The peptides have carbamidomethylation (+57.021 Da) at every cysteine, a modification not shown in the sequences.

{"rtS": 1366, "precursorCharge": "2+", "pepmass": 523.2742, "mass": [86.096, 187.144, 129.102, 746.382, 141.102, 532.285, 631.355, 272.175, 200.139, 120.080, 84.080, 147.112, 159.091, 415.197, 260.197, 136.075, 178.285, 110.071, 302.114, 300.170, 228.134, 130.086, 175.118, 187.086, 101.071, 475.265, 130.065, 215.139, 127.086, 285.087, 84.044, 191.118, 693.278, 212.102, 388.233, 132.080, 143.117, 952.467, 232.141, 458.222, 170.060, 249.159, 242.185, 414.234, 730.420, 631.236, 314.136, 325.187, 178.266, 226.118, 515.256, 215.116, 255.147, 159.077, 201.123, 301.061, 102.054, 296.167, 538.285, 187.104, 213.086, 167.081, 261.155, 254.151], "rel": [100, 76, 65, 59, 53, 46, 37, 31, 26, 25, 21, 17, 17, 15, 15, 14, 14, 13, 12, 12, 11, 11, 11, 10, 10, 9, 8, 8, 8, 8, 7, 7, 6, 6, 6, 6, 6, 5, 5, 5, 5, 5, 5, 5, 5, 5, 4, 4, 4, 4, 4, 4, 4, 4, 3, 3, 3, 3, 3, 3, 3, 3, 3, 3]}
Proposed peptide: LWDVGSGVGR (prob. 99%)
Modifications: none
Matched intensity: 39%
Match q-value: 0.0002
Protein: Laminin subunit alpha-2 (LAMA2, P24043)
Position in protein: 2207-2216
Protein's organism: Homo sapiens
Specificity: one end was not made by the enzyme
Fragment matches:
imm. L/I	86.096
imm. W	159.091
y1+	175.118
y2-NH3+	215.116
y2+	232.141
a2+	272.175
b2+	300.170
y4+	388.233
b3+	415.197
y9-NH3++	458.222
y5+	475.265
y6-NH3+	515.256
y6+	532.285
y7+	631.355
y8+	746.382

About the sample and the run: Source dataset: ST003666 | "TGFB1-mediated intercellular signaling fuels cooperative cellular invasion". Taxon: Homo sapiens. Recorded for this sample: material: conditioned medium; strain: follower subpopulation. Digest: trypsin. Recorded with HCD fragmentation (instrument: Thermo Orbitrap Fusion Lumos Tribrid).